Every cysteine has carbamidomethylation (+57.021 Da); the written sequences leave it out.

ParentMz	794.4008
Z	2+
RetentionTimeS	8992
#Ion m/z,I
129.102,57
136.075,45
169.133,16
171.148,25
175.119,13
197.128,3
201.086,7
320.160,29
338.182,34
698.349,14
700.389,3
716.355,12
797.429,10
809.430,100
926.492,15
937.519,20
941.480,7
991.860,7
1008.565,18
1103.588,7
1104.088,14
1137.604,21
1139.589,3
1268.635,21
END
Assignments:
| m/z | ion |
|---|---|
| 175.12 | y1 |
| 809.43 | y7 |
| 937.52 | y8 |
| 1008.57 | y9 |
| 1137.60 | y10 |
| 1268.64 | y11 |
| 716.36 | y12++ |
| 320.16 | b3 |
| 698.35 | b13-H2O++ |
| 129.10 | a2 |
| 201.09 | int(EA) |
| 136.08 | imm. Y |
Assignment: GVYMEAKPFSVGFR
Estimated confidence: confident
Molecular formula: C74H110N18O19S; Bonds covered: 7 of 13; Source protein: FAD-dependent protein C-terminal domain-containing protein (PP_1134, Q88NS1); Species: Pseudomonas putida; Measured neutral mass: 1586.787 Da

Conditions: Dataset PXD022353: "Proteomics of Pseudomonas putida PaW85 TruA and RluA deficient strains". Taxon: Pseudomonas putida KT2440. Recorded for this sample: strain: PaW85 (KT2440 isogenic); material: whole cells; genotype: wild type; medium: M9 glucose + casamino acids; time: mid-log phase. Proteins were subjected to digestion with trypsin. The mass spectrometer used for acquisition was LTQ Orbitrap XL.